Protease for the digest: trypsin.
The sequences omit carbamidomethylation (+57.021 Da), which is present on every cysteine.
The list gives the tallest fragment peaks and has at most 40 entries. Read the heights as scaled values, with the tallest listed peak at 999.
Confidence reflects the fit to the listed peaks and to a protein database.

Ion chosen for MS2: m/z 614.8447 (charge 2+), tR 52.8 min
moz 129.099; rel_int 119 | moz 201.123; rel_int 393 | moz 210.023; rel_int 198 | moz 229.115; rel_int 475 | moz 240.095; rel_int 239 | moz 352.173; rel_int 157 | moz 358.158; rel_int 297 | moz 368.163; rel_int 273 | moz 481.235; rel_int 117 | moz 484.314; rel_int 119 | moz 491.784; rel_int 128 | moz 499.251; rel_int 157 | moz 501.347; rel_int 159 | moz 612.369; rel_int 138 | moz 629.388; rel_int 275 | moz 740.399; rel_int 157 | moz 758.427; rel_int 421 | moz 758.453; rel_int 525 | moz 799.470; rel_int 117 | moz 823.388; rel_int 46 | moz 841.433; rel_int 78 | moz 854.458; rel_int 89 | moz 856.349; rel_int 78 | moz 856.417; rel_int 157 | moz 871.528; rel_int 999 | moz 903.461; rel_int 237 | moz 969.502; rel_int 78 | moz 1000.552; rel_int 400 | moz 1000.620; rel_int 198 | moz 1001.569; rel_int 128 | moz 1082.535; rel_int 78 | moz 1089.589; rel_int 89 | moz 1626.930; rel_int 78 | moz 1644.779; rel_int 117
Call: DLEIEQQLLK (confidence 0.99)
Modified residues: none; Precursor mass error: +3.1 ppm; Intensity explained: 59%; Backbone bonds with an ion: 7 of 9
Interpreted peaks:
moz 129.099; rel_int 119; ann unknown | moz 201.123; rel_int 393; ann a2 | moz 210.023; rel_int 198; ann unknown | moz 229.115; rel_int 475; ann b2 | moz 240.095; rel_int 239; ann unknown | moz 352.173; rel_int 157; ann unknown | moz 358.158; rel_int 297; ann b3 | moz 368.163; rel_int 273; ann unknown | moz 481.235; rel_int 117; ann unknown | moz 484.314; rel_int 119; ann y4-NH3 | moz 491.784; rel_int 128; ann y8-H2O^2+ | moz 499.251; rel_int 157; ann int(IEQQ) | moz 501.347; rel_int 159; ann y4 | moz 612.369; rel_int 138; ann y5-NH3 | moz 629.388; rel_int 275; ann y5 | moz 740.399; rel_int 157; ann unknown | moz 758.427; rel_int 421; ann unknown | moz 758.453; rel_int 525; ann y6 | moz 799.470; rel_int 117; ann unknown | moz 823.388; rel_int 46; ann unknown | moz 841.433; rel_int 78; ann unknown | moz 854.458; rel_int 89; ann unknown | moz 856.349; rel_int 78; ann unknown | moz 856.417; rel_int 157; ann b7 | moz 871.528; rel_int 999; ann y7 | moz 903.461; rel_int 237; ann unknown | moz 969.502; rel_int 78; ann b8 | moz 1000.552; rel_int 400; ann y8 | moz 1000.620; rel_int 198; ann unknown | moz 1001.569; rel_int 128; ann unknown | moz 1082.535; rel_int 78; ann unknown | moz 1089.589; rel_int 89; ann unknown | moz 1626.930; rel_int 78; ann unknown | moz 1644.779; rel_int 117; ann unknown